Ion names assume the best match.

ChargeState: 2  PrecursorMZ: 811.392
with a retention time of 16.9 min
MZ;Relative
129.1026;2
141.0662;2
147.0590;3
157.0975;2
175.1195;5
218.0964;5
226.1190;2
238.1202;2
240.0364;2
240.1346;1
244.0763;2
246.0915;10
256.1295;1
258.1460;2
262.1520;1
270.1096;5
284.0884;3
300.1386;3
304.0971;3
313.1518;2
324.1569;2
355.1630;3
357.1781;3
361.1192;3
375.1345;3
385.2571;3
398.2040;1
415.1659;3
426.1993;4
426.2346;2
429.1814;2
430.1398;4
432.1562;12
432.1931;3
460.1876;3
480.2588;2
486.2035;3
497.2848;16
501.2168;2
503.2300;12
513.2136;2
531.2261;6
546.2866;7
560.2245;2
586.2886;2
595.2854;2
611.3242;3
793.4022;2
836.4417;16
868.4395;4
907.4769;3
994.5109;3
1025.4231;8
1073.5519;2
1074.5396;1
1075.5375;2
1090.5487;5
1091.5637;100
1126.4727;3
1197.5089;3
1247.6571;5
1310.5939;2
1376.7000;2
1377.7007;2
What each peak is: 175.1195 y1; 497.2848 y4; 611.3242 y5; 836.4417 y7; 907.4769 y8; 994.5109 y9; 1091.5637 y10; 546.2866 y10++; 1247.6571 y12; 1376.7000 y13; 246.0915 b2; 375.1345 b3; 432.1562 b4; 531.2261 b5; 480.2588 y4-NH3; 1073.5519 y10-H2O; 1074.5396 y10-NH3; 513.2136 b5-H2O; 218.0964 a2; 503.2300 a5; 129.1026 GV-CO internal; 157.0975 GV internal; 226.1190 PQ internal; 238.1202 PSA-H2O internal; 256.1295 PSA internal; 304.0971 C[Propionamide]E internal; 361.1192 C[Propionamide]EG internal; 460.1876 C[Propionamide]EGV internal; 595.2854 PSAPQN internal; 1075.5375 y10-NH3 isotope; 1377.7007 y13 isotope
Possible peptides:
* AC[Propionamide]EGVPSAPQNPPQR 75%
Precursor neutral mass: 1620.769 Da

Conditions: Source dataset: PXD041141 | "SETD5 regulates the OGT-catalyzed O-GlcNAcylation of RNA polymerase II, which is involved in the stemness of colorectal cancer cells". Sample: Homo sapiens. The sample: strain: HEK293T; material: cells, anti-FLAG immunoprecipitate (SETD5 gel band); genotype: Flag-SETD5 and OGT overexpression; treatment: Thiamet-G (OGA inhibitor); extract: anti-FLAG immunoprecipitation, in-gel tryptic digest. Proteins were digested with trypsin. Recorded with HCD fragmentation (instrument: Orbitrap Fusion Lumos).